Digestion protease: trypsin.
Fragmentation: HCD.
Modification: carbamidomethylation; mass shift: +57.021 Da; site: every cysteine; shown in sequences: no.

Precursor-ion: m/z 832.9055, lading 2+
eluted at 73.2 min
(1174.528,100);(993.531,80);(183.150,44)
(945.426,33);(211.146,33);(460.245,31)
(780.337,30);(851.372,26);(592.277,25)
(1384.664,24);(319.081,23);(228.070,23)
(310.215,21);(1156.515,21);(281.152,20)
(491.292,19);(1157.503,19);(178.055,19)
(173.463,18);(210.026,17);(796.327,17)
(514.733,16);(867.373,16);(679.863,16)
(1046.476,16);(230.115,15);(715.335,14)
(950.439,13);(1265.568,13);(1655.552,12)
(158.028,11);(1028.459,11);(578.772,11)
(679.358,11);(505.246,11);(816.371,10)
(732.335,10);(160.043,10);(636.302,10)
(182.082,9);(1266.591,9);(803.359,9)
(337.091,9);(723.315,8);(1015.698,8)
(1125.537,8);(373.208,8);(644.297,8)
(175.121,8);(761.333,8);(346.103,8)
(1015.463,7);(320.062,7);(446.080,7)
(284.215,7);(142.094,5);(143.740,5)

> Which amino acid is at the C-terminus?
Y = tyrosine.

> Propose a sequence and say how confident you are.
{"KEEEQATETQPIVY": "99%"}

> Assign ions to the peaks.
182.082 -> y1, 281.152 -> y2, 491.292 -> y4, 644.297 -> b5, 715.335 -> b6, 816.371 -> b7, 945.426 -> b8, 1046.476 -> b9, 1174.528 -> b10, 636.302 -> b11^2+, 1384.664 -> b12, 1028.459 -> b9-H2O, 514.733 -> b9-H2O^2+, 1156.515 -> b10-H2O, 1157.503 -> b10-NH3, 578.772 -> b10-H2O^2+, 310.215 -> PIV internal

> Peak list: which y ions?
y1, y2 and y4.

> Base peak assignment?
Peak at m/z 1174.528, assigned b10: the first 10 residues (KEEEQATETQ), charge 1+.

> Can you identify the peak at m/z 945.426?
m/z 945.426 = b8; the first 8 residues (KEEEQATE), charge 1+.